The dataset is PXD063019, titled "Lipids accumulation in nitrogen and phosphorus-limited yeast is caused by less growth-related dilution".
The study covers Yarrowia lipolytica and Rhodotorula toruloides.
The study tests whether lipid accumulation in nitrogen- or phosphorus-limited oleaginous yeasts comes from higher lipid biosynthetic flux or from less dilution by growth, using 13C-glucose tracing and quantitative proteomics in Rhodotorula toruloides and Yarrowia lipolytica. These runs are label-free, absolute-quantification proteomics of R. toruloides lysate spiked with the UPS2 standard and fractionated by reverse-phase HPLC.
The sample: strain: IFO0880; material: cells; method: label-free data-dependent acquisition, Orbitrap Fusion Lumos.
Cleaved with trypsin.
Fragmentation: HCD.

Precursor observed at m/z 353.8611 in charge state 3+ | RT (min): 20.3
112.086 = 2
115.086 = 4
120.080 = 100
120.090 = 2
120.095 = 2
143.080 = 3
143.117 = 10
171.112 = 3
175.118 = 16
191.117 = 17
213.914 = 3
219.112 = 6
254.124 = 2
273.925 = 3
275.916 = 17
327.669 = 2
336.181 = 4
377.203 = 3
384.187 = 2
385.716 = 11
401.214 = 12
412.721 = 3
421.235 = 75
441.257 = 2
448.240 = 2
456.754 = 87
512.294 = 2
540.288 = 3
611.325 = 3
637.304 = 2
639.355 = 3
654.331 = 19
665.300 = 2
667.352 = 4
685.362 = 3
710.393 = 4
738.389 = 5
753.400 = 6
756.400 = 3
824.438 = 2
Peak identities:
* 112.086 = immonium R-17
* 115.086 = internal AA-28
* 120.080 = immonium F
* 143.080 = internal AA
* 143.117 = internal AV-28
* 171.112 = internal AV
* 175.118 = y1
* 191.117 = a2
* 219.112 = b2
* 327.669 = y5-17^2+
* 336.181 = y5^2+
* 377.203 = y6-17^2+
* 384.187 = y3-17
* 385.716 = y6^2+
* 401.214 = y3
* 412.721 = y7-17^2+
* 421.235 = y7^2+
* 441.257 = internal AVNR
* 448.240 = y8-17^2+
* 456.754 = y8^2+
* 540.288 = y4-17
* 654.331 = y5-17
* 753.400 = y6-17
* 824.438 = y7-17
Assignment: FAAVNRPER
Estimated confidence: 0.99
Runners-up: none close
Mods: none; Elemental formula: C46H74N16O13; Monoisotopic mass: 1058.5621 Da; Mass error: -0.6 ppm; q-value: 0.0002; Precursor neutral mass: 1058.561 Da